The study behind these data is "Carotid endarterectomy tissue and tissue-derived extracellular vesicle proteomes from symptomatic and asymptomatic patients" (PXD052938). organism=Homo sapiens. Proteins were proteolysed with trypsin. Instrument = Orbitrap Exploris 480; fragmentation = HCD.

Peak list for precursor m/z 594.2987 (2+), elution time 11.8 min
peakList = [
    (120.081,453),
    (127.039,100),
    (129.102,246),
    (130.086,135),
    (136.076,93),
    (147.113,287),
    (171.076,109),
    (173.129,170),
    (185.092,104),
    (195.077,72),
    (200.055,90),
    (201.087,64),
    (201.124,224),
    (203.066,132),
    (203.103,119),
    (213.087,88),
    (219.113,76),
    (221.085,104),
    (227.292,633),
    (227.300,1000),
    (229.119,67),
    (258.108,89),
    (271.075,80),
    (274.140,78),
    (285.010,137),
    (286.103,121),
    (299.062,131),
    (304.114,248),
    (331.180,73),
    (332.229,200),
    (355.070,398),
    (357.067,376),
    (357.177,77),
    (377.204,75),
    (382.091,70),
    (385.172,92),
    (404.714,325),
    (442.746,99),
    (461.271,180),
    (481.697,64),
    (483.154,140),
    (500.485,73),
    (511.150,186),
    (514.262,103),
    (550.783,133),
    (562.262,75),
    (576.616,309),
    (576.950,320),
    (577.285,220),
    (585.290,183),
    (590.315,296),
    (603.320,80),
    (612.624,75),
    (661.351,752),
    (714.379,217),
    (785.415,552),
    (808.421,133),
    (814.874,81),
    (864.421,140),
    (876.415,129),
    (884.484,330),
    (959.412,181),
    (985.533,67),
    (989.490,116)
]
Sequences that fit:
- SN[+0.9840]TVASLHTEK, 99%
Modified residues: deamidation on N2 | Calculated mass: 1186.5830 Da | Precursor error: -0.1 ppm | Protein: Apolipoprotein B-100 (APOB, P04114) | Organism: Homo sapiens | Precursor neutral mass: 1186.583 Da | Order taken from the database: S6-L7, T9-E10
Fragment assignments:
129.102: y1-H2O
130.086: y1-NH3
147.113: y1
203.066: b2
286.103: b3-H2O
304.114: b3
377.204: y3
385.172: b4-H2O
442.746: y8^2
514.262: y4
550.783: y10^2
585.290: precursor-H2O^2
714.379: y6
785.415: y7
884.484: y8
985.533: y9